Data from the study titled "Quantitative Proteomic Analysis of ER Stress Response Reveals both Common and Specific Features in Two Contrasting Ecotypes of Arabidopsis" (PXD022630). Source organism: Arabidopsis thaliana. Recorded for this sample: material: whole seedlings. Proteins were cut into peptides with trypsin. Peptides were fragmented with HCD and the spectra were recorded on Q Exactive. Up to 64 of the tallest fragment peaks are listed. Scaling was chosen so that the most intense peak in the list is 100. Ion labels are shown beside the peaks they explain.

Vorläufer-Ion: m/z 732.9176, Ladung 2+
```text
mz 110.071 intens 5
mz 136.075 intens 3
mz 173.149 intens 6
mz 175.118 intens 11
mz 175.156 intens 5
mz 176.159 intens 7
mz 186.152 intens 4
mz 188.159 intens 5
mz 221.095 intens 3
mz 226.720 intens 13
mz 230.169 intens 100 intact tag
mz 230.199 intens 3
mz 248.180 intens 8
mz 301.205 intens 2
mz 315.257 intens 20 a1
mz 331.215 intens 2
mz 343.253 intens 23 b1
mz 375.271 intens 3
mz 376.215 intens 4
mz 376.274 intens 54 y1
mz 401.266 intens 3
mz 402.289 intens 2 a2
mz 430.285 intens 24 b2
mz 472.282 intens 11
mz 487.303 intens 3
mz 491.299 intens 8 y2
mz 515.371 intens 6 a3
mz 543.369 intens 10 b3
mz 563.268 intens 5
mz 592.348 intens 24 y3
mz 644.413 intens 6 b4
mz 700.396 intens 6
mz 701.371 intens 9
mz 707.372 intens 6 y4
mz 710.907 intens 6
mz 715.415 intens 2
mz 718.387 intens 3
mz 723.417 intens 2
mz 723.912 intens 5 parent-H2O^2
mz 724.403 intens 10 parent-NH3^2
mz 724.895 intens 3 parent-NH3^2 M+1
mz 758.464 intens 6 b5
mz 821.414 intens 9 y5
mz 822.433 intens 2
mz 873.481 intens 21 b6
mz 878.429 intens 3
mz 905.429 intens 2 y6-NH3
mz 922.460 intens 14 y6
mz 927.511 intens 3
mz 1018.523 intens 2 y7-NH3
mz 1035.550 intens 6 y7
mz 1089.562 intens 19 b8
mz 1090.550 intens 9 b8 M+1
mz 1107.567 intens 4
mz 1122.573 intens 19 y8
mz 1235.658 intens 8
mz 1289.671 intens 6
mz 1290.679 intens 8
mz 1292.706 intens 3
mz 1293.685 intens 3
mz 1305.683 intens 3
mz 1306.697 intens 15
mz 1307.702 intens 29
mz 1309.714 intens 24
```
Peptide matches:
1. (tmt)-LSLTNDTDK(tmt) 99%
Chemical formula: C57[13C]8H111N13[15N]2O22; Calculated mass: 1463.8237 Da; Mass error: -2.1 ppm; Backbone bonds with an ion: 8 of 8; Precursor neutral mass: 1463.821 Da; Residues whose order the peaks leave open: none